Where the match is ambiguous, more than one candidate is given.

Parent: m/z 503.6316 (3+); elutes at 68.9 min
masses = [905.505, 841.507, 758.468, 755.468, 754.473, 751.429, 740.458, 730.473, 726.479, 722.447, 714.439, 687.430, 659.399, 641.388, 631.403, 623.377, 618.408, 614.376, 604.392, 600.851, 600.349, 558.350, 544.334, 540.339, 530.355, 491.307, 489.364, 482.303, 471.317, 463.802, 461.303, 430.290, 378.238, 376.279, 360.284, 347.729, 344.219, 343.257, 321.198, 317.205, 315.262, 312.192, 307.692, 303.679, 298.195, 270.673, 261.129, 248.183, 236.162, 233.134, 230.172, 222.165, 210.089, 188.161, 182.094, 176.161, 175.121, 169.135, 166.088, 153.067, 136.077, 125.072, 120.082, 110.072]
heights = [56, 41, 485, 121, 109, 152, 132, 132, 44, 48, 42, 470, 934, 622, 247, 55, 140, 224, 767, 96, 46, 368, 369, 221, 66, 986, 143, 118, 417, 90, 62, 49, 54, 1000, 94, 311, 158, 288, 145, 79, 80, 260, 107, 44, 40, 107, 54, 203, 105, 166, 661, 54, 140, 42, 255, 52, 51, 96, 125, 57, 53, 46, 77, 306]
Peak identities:
y1 +K[TMT6plex]	376.279
y2 +D	491.307
y3 +L	604.392
y4 +M[Oxidation]	751.429
b1 +[TMT6plex]-I	343.257
b2 +Q	471.317
b3 +S	558.350
b4 +T	659.399
b5 +V	758.468
b6 +M[Oxidation]	905.505
y4-CH4SO	687.430
b3-H2O	540.339
b4-H2O	641.388
b5-H2O	740.458
b6-CH4SO	841.507
a1	315.262
a3	530.355
a4	631.403
a5	730.473
precursor-CH4SO^3	482.303
M[Oxidation]L-CO internal	233.134
M[Oxidation]L internal	261.129
tag ion	230.172
Potential peptides: {"[TMT6plex]-IQSTVM[Oxidation]LDK[TMT6plex]": "99%"}
Molecular formula: C60[13C]8H119N13[15N]2O20S | Precursor mass error: +2.9 ppm | Explained intensity: 64% | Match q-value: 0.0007 | Precursor neutral mass: 1507.873 Da

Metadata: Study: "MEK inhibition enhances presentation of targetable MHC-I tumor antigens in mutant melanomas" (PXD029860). The sample under study is from Homo sapiens. Experimental condition: strain: SK-MEL-28; material: melanoma cells. Protein cleavage by trypsin. Instrument = Orbitrap Exploris 480; fragmentation = HCD.